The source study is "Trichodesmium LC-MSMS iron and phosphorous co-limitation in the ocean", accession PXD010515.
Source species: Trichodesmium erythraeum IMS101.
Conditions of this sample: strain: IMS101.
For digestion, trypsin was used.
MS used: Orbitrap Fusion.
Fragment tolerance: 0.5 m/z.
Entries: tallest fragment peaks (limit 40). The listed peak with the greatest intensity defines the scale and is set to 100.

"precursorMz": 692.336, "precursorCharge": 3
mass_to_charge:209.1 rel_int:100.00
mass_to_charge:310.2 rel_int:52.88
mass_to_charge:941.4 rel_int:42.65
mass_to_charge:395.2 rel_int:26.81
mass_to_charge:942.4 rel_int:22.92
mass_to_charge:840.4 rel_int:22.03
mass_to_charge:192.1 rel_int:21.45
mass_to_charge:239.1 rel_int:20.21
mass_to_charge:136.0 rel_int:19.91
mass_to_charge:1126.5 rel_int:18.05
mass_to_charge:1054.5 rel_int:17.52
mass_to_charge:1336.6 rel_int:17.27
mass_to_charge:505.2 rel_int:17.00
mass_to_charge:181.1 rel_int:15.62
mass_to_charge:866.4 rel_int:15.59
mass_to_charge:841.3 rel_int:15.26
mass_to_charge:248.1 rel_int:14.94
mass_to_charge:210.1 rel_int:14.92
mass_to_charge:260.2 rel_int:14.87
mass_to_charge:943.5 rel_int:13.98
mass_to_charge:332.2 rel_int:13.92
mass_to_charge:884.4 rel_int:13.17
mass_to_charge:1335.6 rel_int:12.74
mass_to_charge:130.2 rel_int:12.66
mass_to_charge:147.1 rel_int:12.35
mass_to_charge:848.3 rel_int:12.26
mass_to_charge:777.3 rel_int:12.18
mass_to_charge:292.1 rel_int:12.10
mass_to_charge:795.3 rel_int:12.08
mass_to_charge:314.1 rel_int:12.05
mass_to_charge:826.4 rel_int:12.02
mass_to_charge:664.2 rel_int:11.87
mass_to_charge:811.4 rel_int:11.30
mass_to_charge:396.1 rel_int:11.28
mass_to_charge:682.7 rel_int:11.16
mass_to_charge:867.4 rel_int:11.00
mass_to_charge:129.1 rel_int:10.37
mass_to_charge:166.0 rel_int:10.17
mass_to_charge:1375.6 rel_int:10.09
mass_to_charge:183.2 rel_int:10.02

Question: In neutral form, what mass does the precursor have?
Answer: Multiplying (m/z − 1.00728) by 3 gives a neutral mass of 2073.986 Da.

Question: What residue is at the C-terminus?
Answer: K, that is, lysine.

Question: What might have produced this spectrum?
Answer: AHTPSFVGSHITGYDNMLK - 0.99

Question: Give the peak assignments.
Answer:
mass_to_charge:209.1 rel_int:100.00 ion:b2
mass_to_charge:310.2 rel_int:52.88 ion:b3
mass_to_charge:941.4 rel_int:42.65 ion:y8
mass_to_charge:395.2 rel_int:26.81 ion:?
mass_to_charge:942.4 rel_int:22.92 ion:y8 iso1
mass_to_charge:840.4 rel_int:22.03 ion:y7
mass_to_charge:192.1 rel_int:21.45 ion:?
mass_to_charge:239.1 rel_int:20.21 ion:?
mass_to_charge:136.0 rel_int:19.91 ion:Y immonium
mass_to_charge:1126.5 rel_int:18.05 ion:?
mass_to_charge:1054.5 rel_int:17.52 ion:y9
mass_to_charge:1336.6 rel_int:17.27 ion:?
mass_to_charge:505.2 rel_int:17.00 ion:y4
mass_to_charge:181.1 rel_int:15.62 ion:a2
mass_to_charge:866.4 rel_int:15.59 ion:b9-H2O
mass_to_charge:841.3 rel_int:15.26 ion:y7 iso1
mass_to_charge:248.1 rel_int:14.94 ion:b5²⁺
mass_to_charge:210.1 rel_int:14.92 ion:?
mass_to_charge:260.2 rel_int:14.87 ion:y2
mass_to_charge:943.5 rel_int:13.98 ion:?
mass_to_charge:332.2 rel_int:13.92 ion:?
mass_to_charge:884.4 rel_int:13.17 ion:b9
mass_to_charge:1335.6 rel_int:12.74 ion:y12
mass_to_charge:130.2 rel_int:12.66 ion:?
mass_to_charge:147.1 rel_int:12.35 ion:y1
mass_to_charge:848.3 rel_int:12.26 ion:?
mass_to_charge:777.3 rel_int:12.18 ion:?
mass_to_charge:292.1 rel_int:12.10 ion:b3-H2O
mass_to_charge:795.3 rel_int:12.08 ion:?
mass_to_charge:314.1 rel_int:12.05 ion:?
mass_to_charge:826.4 rel_int:12.02 ion:y15-NH3²⁺ or y15-H2O²⁺
mass_to_charge:664.2 rel_int:11.87 ion:?
mass_to_charge:811.4 rel_int:11.30 ion:?
mass_to_charge:396.1 rel_int:11.28 ion:?
mass_to_charge:682.7 rel_int:11.16 ion:?
mass_to_charge:867.4 rel_int:11.00 ion:b9-H2O iso1
mass_to_charge:129.1 rel_int:10.37 ion:y1-H2O
mass_to_charge:166.0 rel_int:10.17 ion:?
mass_to_charge:1375.6 rel_int:10.09 ion:?
mass_to_charge:183.2 rel_int:10.02 ion:?

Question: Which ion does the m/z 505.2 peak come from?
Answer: At m/z 505.2: y4, corresponding to the last 4 residues (NMLK), charge 1+.

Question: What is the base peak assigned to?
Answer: The m/z 209.1 peak is b2, meaning the first 2 residues (AH), charge 1+.

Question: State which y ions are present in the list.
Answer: y1, y2, y4, y7, y8, y9 and y12.